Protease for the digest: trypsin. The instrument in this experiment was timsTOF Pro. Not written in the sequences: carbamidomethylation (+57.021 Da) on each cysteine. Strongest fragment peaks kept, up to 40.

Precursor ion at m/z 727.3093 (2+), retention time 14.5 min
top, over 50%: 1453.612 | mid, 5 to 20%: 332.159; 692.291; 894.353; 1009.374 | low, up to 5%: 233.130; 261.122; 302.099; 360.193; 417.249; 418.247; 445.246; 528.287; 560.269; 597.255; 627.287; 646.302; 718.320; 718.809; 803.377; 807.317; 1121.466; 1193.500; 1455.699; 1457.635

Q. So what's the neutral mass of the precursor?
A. That works out to 1452.604 Da: (m/z − 1.00728) × 2.

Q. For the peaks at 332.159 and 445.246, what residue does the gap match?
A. The step is 113.087; leucine or isoleucine (L/I) has residue mass 113.084 and matches it.

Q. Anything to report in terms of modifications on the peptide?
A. Negative.

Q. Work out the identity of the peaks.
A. y5 at 692.291; y6 +D at 807.317; y7 +S at 894.353; y8 +D at 1009.374; y10 +AL at 1193.500; y10^2 at 597.255; b2 +PY at 261.122; b3 +A at 332.159; b4 +L at 445.246; b5 +D at 560.269; a2 at 233.130; a4 at 417.249; precursor at 1453.612

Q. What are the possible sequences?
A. PYALDSDGNCWR
Conf.: 99%

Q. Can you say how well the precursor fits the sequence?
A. Since the calculated m/z is 727.3119, the error works out to -3.6 ppm.